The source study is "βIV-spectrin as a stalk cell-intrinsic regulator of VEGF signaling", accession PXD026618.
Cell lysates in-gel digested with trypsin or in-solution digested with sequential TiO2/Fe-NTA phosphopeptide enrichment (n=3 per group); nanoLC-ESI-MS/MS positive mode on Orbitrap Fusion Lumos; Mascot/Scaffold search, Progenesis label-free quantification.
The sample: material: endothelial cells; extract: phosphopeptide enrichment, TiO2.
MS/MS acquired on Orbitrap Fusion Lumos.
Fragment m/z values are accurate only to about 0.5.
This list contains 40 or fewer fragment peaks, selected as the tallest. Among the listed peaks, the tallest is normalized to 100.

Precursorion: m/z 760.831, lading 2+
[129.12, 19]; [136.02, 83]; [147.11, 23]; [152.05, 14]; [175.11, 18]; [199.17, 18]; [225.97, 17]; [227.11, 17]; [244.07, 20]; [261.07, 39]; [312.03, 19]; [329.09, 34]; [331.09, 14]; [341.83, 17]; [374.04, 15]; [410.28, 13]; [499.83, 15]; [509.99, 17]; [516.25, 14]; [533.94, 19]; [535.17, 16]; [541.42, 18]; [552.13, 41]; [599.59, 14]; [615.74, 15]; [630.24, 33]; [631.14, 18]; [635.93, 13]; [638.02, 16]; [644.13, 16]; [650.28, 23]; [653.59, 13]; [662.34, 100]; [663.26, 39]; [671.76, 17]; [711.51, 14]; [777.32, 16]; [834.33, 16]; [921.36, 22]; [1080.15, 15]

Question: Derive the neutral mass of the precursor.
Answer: In daltons, 1519.647, from (m/z − 1.00728) × 2.

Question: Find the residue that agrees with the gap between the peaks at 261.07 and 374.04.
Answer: The step is 112.97; leucine or isoleucine (L/I) has residue mass 113.08 and matches it.

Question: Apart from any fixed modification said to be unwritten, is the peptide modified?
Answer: Yes, it has phosphorylation on S11.

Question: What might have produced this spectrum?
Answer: MEIQSGPQPGS(+79.97)PGR
Confidence: 99%

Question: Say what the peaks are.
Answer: 175.11 [y1], 261.07 [b2], 329.09 [y3], 374.04 [b3], 552.13 [y6-H3PO4], 650.28 [y6], 777.32 [y8-H3PO4], 834.33 [y9-H3PO4], 921.36 [y10-H3PO4]

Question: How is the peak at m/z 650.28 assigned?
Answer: The peak at m/z 650.28 is the ion y6, which here means the last 6 residues (PGSPGR), charge 1+.

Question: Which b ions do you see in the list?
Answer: b2 and b3.